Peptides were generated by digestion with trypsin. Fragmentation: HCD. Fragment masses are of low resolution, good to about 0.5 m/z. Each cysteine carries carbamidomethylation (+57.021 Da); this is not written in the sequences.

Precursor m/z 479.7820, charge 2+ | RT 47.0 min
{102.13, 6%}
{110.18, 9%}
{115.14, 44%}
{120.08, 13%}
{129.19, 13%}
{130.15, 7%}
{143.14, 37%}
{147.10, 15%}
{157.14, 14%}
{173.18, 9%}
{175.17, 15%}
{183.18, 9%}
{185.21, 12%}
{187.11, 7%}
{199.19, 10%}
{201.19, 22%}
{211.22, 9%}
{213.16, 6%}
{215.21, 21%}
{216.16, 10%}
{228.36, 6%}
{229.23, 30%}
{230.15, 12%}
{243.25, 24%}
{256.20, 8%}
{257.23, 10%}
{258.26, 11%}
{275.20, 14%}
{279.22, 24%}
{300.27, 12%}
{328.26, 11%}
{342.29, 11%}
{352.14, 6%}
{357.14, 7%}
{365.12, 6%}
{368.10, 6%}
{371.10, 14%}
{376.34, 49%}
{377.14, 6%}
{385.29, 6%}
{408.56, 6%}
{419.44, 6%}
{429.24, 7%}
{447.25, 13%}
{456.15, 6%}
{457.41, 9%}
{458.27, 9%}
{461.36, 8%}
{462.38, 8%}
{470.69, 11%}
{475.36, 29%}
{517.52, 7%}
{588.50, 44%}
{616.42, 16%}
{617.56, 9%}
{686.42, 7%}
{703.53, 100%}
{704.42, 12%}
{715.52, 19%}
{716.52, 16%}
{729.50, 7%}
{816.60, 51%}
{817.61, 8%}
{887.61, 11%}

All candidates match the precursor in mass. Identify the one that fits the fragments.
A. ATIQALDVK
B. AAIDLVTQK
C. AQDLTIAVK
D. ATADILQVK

Candidate B, AAIDLVTQK. Matched b and y ion counts: 3 for A, 13 for B, 3 for C and 5 for D.

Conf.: very high
Labelled peaks: 147.10 is y1 +K, 275.20 is y2 +Q, 376.34 is y3 +T, 475.36 is y4 +V, 588.50 is y5 +L, 703.53 is y6 +D, 816.60 is y7 +I, 887.61 is y8 +A, 143.14 is b2 +AA, 256.20 is b3 +I, 371.10 is b4 +D, 129.19 is y1-H2O, 257.23 is y2-H2O, 258.26 is y2-NH3, 457.41 is y4-H2O, 229.23 is y4-H2O++, 686.42 is y6-NH3, 115.14 is a2, 228.36 is a3, 470.69 is parent-H2O++, 704.42 is y6 isotope, 817.61 is y7 isotope